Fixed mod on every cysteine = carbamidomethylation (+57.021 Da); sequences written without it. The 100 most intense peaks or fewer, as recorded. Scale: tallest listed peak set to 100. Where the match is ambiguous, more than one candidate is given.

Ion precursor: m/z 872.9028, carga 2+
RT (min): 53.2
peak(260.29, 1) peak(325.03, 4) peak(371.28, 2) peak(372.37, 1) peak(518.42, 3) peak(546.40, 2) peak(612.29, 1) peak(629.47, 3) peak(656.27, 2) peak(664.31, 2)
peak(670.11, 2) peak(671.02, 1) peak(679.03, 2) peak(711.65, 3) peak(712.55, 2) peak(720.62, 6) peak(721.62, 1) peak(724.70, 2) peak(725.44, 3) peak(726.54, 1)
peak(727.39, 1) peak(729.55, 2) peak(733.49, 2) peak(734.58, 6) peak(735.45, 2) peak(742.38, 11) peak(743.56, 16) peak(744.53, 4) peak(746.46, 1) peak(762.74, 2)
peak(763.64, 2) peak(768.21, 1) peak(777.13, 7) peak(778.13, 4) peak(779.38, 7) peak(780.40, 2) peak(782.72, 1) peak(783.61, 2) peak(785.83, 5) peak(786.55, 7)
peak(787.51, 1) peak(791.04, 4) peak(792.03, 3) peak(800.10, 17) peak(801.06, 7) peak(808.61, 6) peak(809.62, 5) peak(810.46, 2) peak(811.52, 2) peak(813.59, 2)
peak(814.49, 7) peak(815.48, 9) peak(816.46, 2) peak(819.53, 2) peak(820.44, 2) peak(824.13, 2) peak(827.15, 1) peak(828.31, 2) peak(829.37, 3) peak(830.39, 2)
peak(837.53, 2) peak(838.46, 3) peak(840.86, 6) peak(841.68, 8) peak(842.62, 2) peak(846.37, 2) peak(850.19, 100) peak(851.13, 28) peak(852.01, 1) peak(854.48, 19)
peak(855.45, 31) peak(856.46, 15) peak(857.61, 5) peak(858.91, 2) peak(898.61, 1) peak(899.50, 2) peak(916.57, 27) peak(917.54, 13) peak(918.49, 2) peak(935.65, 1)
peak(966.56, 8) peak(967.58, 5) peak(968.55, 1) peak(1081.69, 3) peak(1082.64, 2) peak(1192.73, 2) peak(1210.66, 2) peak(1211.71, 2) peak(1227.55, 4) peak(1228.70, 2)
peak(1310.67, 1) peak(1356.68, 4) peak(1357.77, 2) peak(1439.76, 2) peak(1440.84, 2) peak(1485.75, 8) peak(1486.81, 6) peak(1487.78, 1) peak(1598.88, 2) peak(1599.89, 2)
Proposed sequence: (fo)-YSQKEDRYEEEIK
Reliability: likely, 80%
Runners-up: YS(fo)QKEDRYEEEIK (long shot, 5%)
Protein's organism: Homo sapiens
Peak assignments, taking the likeliest candidate: 966.56 (y7) | 779.38 (b6) | 1227.55 (b9 +RYE) | 1356.68 (b10 +E) | 1485.75 (b11 +E) | 743.56 (b11++) | 1598.88 (b12 +I) | 800.10 (b12++) | 629.47 (y5-H2O) | 780.40 (b6 iso1) | 967.58 (y7 iso1) | 1228.70 (b9 iso1) | 1357.77 (b10 iso1) | 1486.81 (b11 iso1) | 1599.89 (b12 iso1)

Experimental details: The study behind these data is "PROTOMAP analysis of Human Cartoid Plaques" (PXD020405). Origin (species): Homo sapiens. The study compares the proteome of ruptured (ulcerated) regions of human carotid atherosclerotic plaques with stable plaque tissue from the same specimens, using the PROTOMAP approach. The sample: material: carotid atherosclerotic plaque tissue; clinical group: carotid atherosclerosis; method: SDS-PAGE in-gel tryptic digest, label-free LC-MS/MS; fraction: gel band 14. Enzymatic digestion was performed using trypsin. Peptides were fragmented with CID. Fragment tolerance: 0.5 m/z.